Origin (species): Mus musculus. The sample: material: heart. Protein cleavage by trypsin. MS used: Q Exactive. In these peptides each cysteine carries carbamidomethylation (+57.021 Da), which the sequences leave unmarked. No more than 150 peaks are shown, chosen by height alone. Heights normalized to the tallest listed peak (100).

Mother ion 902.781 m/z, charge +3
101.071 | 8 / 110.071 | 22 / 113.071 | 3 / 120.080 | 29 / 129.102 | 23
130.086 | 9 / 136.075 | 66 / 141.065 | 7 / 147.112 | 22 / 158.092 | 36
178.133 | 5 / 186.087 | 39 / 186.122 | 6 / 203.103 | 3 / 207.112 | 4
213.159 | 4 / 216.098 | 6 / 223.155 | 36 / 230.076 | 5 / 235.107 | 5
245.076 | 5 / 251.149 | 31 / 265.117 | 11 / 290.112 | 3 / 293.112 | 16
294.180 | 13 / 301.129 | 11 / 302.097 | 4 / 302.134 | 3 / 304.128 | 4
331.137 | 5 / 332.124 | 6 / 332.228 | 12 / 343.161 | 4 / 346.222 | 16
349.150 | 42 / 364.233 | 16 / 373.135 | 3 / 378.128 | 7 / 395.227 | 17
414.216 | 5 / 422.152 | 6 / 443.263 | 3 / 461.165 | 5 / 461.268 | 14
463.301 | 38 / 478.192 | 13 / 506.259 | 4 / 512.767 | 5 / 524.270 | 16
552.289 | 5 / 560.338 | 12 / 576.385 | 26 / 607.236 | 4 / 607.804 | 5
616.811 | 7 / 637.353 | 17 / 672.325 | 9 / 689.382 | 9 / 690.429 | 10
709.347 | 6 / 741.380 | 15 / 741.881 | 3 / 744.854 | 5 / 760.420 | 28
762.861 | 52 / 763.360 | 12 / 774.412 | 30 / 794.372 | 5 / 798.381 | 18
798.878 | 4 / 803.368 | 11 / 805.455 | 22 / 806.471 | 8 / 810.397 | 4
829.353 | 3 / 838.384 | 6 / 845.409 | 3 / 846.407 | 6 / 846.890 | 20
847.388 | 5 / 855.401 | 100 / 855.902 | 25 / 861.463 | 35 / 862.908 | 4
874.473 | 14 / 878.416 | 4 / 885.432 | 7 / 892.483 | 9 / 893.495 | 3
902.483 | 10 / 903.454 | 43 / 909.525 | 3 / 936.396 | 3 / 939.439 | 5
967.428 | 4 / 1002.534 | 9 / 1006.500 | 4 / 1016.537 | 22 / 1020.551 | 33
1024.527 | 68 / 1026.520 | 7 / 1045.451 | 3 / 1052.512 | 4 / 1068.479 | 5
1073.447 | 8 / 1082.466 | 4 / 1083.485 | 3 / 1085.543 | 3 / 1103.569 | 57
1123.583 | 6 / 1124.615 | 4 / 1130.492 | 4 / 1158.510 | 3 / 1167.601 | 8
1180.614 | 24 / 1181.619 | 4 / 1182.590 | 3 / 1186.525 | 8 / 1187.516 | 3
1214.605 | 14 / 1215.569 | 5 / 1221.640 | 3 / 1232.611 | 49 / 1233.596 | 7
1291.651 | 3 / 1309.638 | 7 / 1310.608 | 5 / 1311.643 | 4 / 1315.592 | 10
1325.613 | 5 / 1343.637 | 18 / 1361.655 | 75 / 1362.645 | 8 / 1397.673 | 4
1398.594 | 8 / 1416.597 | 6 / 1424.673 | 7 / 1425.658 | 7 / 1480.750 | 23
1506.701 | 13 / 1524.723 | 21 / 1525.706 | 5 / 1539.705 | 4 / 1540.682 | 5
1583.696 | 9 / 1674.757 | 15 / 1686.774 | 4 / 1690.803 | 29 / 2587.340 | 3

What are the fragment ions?
147.112 → y1 +K
332.228 → y3 +GK
461.268 → y4 +E
560.338 → y5 +V
689.382 → y6 +E
760.420 → y7 +A
861.463 → y8 +T
1024.527 → y9 +Y
512.767 → y9^2+
1123.583 → y10 +V
1180.614 → y11 +G
1424.673 → y13 +DE
1539.705 → y14 +D
1686.774 → y15 +F
251.149 → b2 +HI
364.233 → b3 +L
463.301 → b4 +V
576.385 → b5 +I
690.429 → b6 +N
805.455 → b7 +D
892.483 → b8 +S
1020.551 → b9 +Q
1167.601 → b10 +F
1397.673 → b12 +DD
129.102 → y1-18
130.086 → y1-17
443.263 → y4-18
1291.651 → y12-18
346.222 → b3-18
874.473 → b8-18
1002.534 → b9-18
223.155 → a2
302.097 → int(DEG)
302.134 → int(TAE)
343.161 → int(IND)
378.128 → int(FDD)
478.192 → int(DSQF)
101.071 → immonium Q
110.071 → immonium H
120.080 → immonium F
136.075 → immonium Y
1181.619 → y11 13C

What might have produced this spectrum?
  HILVINDSQFDDEGVYTAEVEGKK: very high

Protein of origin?
Titin (Ttn, A2ASS6), residues 13328 to 13351.

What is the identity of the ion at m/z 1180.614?
m/z 1180.614 is y11: the last 11 residues (GVYTAEVEGKK), charge 1+.

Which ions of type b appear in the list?
b2, b3, b4, b5, b6, b7, b8, b9, b10 and b12.

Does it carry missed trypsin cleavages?
Number missed: 1, directly after K23.